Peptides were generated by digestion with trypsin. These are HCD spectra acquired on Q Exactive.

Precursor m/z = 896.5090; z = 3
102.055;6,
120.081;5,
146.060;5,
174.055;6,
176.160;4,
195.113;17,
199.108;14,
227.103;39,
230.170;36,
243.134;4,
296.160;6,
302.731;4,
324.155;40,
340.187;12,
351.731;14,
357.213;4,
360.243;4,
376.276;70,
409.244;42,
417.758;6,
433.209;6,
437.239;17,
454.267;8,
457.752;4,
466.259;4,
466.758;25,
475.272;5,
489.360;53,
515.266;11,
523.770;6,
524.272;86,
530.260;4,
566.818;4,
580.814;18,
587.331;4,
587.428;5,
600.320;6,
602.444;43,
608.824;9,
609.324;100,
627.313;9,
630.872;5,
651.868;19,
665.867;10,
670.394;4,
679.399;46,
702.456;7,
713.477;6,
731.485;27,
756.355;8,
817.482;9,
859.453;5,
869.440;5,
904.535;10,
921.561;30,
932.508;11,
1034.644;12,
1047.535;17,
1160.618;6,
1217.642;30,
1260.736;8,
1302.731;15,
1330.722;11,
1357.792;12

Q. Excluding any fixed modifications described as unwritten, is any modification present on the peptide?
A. Yes, it is modified: a TMT 6/10/11-plex tag on the N-terminus, a TMT 6/10/11-plex tag on K1, oxidation to kynurenine on W13 and a TMT 6/10/11-plex tag on K17.

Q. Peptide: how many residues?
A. 17 residues.

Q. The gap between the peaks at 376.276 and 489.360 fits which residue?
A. The gap is 113.084, which matches leucine or isoleucine (L/I), residue mass 113.084.

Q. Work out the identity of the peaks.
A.
- 609.324: b7++
- 524.272: b5++
- 376.276: y1
- 489.360: y2
- 679.399: y9++
- 602.444: y3
- 409.244: b3++
- 324.155: int PPE
- 227.103: int PE
- 230.170: cleaved tag
- 1217.642: b7
- 921.561: y5
- 731.485: y4
- 466.758: b4++
- 580.814: b6++
- 437.239: int IPPE
- 1047.535: b5
- 195.113: int PP
- 1302.731: a8
- 351.731: b2++
- 199.108: int PE-CO
- 340.187: int PEI
- 1034.644: y6
- 1357.792: y9
- 1330.722: b8
- 515.266: b5-H2O++
- 932.508: b4
- 665.867: b8++
- 904.535: y5-NH3
- 817.482: b3
- 627.313: int PPEIW[Trp->Kynurenin]
- 1260.736: y8
- 756.355: int PPEIW[Trp->Kynurenin]E
- 702.456: b2
- 433.209: int EIW[Trp->Kynurenin]
- 713.477: y4-H2O
- 102.055: Imm-E
- 1160.618: b6
- 600.320: b7-H2O++
- 587.428: b1
- 630.872: y8++
- 530.260: int PEIW[Trp->Kynurenin]
- 670.394: y9-H2O++
- 243.134: int EI
- 457.752: b4-H2O++

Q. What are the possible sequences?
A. [TMT6plex]-K[TMT6plex]DDDDLGIPPEIW[Trp->Kynurenin]ELLK[TMT6plex]
How sure: 90%

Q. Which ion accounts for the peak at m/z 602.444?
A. Peak m/z 602.444 -> y3: the last 3 residues (LLK), charge 1+.

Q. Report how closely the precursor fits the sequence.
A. With a calculated m/z of 896.5085, the error comes to +0.5 ppm.

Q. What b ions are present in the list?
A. b1, b2, b3, b4, b5, b6, b7 and b8.